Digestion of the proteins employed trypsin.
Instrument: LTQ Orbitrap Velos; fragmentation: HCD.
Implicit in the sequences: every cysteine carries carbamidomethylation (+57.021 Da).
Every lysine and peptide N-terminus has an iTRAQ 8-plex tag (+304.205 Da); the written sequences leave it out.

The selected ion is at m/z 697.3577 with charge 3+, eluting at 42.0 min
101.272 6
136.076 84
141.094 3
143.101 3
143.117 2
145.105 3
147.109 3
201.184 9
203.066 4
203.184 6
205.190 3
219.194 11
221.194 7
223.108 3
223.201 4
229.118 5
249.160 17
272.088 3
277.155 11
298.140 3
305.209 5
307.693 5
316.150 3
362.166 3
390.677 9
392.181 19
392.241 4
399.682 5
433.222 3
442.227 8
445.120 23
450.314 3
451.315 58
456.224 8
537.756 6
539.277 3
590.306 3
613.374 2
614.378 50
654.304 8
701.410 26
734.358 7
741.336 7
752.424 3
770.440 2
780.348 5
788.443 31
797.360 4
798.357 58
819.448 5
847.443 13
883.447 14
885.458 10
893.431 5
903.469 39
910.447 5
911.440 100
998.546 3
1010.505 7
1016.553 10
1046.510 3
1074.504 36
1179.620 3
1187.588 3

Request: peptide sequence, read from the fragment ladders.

Precursor: m/z 697.3577; charge: 3+; neutral mass: 2089.051 Da.

The y ions, taken from the C-terminus, build up from water plus a proton (19.018):
y1 451.315: +432.297 = K(+304.21)
y2 614.378: +163.063 = Y
y3 701.410: +87.032 = S
y4 788.443: +87.033 = S
y5 903.469: +115.026 = D
y6 1016.553: +113.084 = L/I
y7 1179.620: +163.067 = Y
How far from the last y ion to MH+? 910.44 = a gap, not read here

Stepping through the b ions from the N-terminus, beginning from a proton (1.007):
b1 392.241: +391.234 = S with the terminal +304.21
b2 539.277: +147.036 = M(+15.99)
b3 654.304: +115.027 = D
b4 741.336: +87.032 = S
b5 798.357: +57.021 = G
b6 911.440: +113.083 = L/I
b7 1074.504: +163.064 = Y
b8 1187.588: +113.084 = L/I

Peptide matched to the spectrum: SM[Oxidation]DSGIYLDSSYK, computed mass 2089.050 Da. The masses do not tell L from I, so that choice is not read from the ladders.

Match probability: 0.99
Assigned peaks: y1 (451.315); y2 (614.378); y2^2 (307.693); y3 (701.410); y4 (788.443); y5 (903.469); y6 (1016.553); y7 (1179.620); y7^2 (590.306); b1 (392.241); b2 (539.277); b3 (654.304); b4 (741.336); b5 (798.357); b6 (911.440); b7 (1074.504); b8 (1187.588); y4-H2O (770.440); y5-H2O (885.458); y6-H2O (998.546); b5-CH4SO (734.358); b5-H2O (780.348); b6-CH4SO (847.443); b6-H2O (893.431); b7-CH4SO (1010.505); a6 (883.447); a7 (1046.510); internal DS (203.066); internal LD (229.118); internal IY-CO (249.160); internal IY (277.155); internal LDS-H2O (298.140); internal LDS (316.150); internal YLD (392.181); Imm-Y (136.076); tag ion (305.209)